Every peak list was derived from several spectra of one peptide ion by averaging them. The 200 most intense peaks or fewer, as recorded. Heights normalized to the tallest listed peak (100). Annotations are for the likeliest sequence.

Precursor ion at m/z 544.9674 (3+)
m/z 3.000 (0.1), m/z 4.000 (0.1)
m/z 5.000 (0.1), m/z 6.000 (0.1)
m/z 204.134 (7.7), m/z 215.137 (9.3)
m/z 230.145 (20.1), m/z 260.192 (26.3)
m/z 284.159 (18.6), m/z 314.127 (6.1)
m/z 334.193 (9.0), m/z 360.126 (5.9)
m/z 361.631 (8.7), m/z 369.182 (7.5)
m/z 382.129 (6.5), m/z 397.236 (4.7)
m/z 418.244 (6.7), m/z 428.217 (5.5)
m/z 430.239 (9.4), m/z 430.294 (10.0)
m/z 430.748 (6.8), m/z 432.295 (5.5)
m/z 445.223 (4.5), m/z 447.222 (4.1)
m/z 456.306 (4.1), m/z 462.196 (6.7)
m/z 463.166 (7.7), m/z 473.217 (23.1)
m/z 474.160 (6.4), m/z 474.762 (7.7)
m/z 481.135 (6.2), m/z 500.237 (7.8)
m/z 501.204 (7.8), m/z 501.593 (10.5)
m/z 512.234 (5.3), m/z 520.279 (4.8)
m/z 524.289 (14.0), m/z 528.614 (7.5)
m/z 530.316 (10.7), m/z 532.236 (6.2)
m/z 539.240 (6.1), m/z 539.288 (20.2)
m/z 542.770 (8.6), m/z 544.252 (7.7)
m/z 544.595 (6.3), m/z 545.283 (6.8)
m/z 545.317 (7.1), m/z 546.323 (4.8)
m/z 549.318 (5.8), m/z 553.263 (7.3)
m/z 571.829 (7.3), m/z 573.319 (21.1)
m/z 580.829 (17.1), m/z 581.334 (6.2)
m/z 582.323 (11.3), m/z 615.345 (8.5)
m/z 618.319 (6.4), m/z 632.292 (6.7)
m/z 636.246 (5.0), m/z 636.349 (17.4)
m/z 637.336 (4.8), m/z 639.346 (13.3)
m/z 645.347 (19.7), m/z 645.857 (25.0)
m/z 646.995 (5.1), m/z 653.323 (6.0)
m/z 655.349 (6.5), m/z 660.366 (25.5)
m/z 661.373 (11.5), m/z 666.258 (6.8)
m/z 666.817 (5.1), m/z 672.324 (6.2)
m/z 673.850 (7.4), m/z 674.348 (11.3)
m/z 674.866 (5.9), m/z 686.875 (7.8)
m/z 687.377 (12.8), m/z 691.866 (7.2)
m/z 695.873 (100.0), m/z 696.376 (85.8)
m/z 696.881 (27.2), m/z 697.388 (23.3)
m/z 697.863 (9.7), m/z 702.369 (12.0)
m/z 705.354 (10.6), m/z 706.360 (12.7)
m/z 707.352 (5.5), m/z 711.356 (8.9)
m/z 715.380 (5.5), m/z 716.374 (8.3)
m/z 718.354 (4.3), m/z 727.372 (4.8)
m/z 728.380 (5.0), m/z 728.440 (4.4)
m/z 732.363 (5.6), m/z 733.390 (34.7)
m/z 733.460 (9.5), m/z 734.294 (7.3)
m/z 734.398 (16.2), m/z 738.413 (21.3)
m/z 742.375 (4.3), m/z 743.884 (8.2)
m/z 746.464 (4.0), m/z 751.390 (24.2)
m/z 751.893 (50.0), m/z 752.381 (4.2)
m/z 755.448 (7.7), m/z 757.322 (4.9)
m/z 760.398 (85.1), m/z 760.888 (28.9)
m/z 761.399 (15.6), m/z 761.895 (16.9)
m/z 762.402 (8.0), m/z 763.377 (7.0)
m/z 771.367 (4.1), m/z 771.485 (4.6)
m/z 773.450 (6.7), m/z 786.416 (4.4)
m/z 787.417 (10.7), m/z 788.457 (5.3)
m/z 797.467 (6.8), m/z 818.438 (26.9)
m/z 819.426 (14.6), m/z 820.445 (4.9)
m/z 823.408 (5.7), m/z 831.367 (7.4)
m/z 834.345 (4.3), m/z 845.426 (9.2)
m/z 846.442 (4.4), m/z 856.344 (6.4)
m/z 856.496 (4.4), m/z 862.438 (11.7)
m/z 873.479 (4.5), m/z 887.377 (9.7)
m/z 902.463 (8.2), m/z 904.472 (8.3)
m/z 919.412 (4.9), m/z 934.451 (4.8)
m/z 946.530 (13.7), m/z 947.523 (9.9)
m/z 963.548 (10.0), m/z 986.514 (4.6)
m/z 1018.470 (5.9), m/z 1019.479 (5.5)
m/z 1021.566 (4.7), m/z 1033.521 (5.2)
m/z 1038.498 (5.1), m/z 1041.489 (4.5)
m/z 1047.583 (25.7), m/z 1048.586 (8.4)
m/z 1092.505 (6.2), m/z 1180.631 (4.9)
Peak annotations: 695.873 [y12++], 696.376 [y12++ isotope], 760.398 [y13++], 751.893 [y13-NH3++], 760.888 [y13++ isotope], 696.881 [y12++ 2nd isotope], 818.438 [y7+], 260.192 [y2+], 1047.583 [y9+], 645.857 [y11++ isotope], 751.390 [y13-H2O++], 697.388 [y12++ 3rd isotope], 473.217 [b4+], 539.288 [p-NH3+++], 230.145 [internal TK], 645.347 [y11++], 636.349 [y11-H2O++], 580.829 [y10++], 761.895 [y13++ 3rd isotope], 761.399 [y13++ 2nd isotope], 524.289 [y9++], 946.530 [y8+], 687.377 [y12-NH3++], 705.354 [y6+], 430.294 [y4+], 947.523 [y8+ isotope], 215.137 [a2+], 1048.586 [y9+ isotope], 743.884 [b13++], 686.875 [y12-H2O++], 571.829 [y10-H2O++], 581.334 [y10++ isotope], 445.223 [a4+], 456.306 [internal LTKI]
Ranking:
1) IETELTKIC(+57.02)DGILK (very strong)
Monoisotopic mass: 1631.8804 Da; Matched intensity: 48%; Backbone bonds with an ion: 11 of 13; Residues whose order the peaks leave open: C9-D10, G11-I12

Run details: The sample derives from Zea mays. Fragmentation | CID.